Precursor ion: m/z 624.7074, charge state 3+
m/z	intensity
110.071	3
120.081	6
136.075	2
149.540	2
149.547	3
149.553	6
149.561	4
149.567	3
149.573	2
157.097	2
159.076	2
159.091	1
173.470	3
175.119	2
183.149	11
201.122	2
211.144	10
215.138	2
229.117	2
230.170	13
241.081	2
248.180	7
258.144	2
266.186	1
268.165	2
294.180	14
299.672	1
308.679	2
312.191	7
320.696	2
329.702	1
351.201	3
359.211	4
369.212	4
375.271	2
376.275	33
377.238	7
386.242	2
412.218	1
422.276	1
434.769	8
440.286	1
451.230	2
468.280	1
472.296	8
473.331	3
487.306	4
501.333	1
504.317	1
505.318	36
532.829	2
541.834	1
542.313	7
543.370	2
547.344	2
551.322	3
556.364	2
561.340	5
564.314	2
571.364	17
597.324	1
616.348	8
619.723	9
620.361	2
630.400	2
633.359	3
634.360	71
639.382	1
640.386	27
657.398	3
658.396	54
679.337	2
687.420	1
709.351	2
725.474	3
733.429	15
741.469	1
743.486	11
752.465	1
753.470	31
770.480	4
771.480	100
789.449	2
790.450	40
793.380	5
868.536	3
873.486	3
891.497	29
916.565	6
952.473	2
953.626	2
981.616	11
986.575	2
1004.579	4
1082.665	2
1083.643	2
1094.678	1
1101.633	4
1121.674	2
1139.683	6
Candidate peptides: {"(+229.16)-ELVSLPLTGVEEK(+229.16)": "very strong"}
Modifications: a TMT 6/10/11-plex tag on the N-terminus and a TMT 6/10/11-plex tag on K13 | Elemental formula: C79[13C]8H148N16[15N]2O26 | Error: -0.9 ppm | Intensity explained: 80% | Species: Chaetomium thermophilum | Precursor neutral mass: 1871.100 Da | Stretches of unproven order: none
Peak annotations:
771.480 → b5
634.360 → y3
658.396 → b4
790.450 → y5
505.318 → y2
376.275 → y1
753.470 → b5-18
891.497 → y6
640.386 → b4-18
571.364 → b3
733.429 → y4
294.180 → PLT-18 internal
230.170 → cleaved tag
183.149 → LP-28 internal
743.486 → a5
981.616 → b7
211.144 → LP internal
616.348 → y3-18
472.296 → b2
542.313 → y8-18^2
312.191 → PLT internal
1139.683 → b9
369.212 → PLTG internal
1004.579 → y7
1101.633 → y8
359.211 → b1
487.306 → y2-18
868.536 → b6
873.486 → y6-18
551.322 → y8^2
229.117 → VE internal
986.575 → y7-18
953.626 → a7
1082.665 → b8
543.370 → a3
159.076 → TG internal
157.097 → GV internal
258.144 → TGV internal
201.122 → SL internal
1121.674 → b9-18
215.138 → LT internal
308.679 → y3-18^2
630.400 → a4
468.280 → PLTGV internal
597.324 → PLTGVE internal

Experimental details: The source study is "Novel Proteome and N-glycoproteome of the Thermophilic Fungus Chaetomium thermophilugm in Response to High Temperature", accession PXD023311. Taxon: Thermochaetoides thermophila. Sample conditions: strain: CGMCC 3.17990; material: mycelium; medium: CCM medium; time: 3 days growth; temperature: 30, 50 and 55 °C mixed in one TMT set; fraction: 16. The protease used was trypsin. Acquisition details: instrument Q Exactive Plus, fragmentation HCD.